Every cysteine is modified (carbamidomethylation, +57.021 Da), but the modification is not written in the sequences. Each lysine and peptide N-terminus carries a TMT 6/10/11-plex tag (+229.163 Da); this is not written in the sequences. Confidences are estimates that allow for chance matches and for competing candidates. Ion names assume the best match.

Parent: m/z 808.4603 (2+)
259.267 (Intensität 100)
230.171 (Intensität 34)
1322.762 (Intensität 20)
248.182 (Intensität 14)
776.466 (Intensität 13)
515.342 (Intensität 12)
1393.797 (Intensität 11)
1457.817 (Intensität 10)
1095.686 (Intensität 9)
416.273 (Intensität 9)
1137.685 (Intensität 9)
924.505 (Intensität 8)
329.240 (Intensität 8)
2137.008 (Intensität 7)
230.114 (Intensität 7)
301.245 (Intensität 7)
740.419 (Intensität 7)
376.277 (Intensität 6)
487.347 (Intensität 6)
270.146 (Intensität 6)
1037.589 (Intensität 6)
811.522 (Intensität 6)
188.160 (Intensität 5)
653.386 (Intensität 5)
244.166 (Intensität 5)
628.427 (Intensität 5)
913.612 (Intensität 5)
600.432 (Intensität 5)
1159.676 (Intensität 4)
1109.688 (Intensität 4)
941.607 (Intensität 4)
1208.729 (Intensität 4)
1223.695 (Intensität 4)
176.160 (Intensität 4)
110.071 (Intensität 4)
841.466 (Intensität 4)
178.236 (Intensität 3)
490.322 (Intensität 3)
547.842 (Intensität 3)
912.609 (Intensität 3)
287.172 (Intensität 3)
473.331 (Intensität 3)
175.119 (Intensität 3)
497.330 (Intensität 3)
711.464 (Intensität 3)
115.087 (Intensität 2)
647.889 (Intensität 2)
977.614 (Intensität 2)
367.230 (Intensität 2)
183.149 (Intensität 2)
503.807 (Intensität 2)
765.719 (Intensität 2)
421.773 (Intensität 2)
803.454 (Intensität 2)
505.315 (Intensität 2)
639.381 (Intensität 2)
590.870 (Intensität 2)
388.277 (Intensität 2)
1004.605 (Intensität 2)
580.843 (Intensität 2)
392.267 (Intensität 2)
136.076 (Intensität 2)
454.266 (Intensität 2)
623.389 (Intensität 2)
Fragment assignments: 376.277 [y1]; 490.322 [y2]; 653.386 [y3]; 740.419 [y4]; 841.466 [y5]; 329.240 [b1]; 416.273 [b2]; 515.342 [b3]; 628.427 [b4]; 924.505 [y6-CH4SO]; 1037.589 [y7-CH4SO]; 1223.695 [y9-CH4SO]; 497.330 [b3-H2O]; 711.464 [b5-CH4SO]; 301.245 [a1]; 388.277 [a2]; 487.347 [a3]; 600.432 [a4]; 776.466 [parent-CH4SO 2+]; 136.076 [imm Y]; 230.171 [cleaved tag]
Peptide call: VSVIM(ox)TSYNK, very strong
Formula: C66[13C]8H124N14[15N]2O21S; Cleavages seen: 9 of 9; Protein match: Spore coat polysaccharide biosynthesis protein SpsA (spsA, P39621); Residues: 4-13; Residues whose order the peaks leave open: none

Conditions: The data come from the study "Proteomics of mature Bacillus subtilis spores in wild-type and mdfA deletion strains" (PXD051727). The specimen is from Bacillus subtilis PY79. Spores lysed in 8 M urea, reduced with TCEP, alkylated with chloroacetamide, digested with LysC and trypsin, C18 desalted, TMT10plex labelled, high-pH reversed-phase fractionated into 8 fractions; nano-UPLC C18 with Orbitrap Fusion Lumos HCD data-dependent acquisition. The sample: strain: PY79; material: mature spores; extract: high pH reversed-phase peptide fraction; fraction: 6. The protein sample was treated with trypsin for digestion.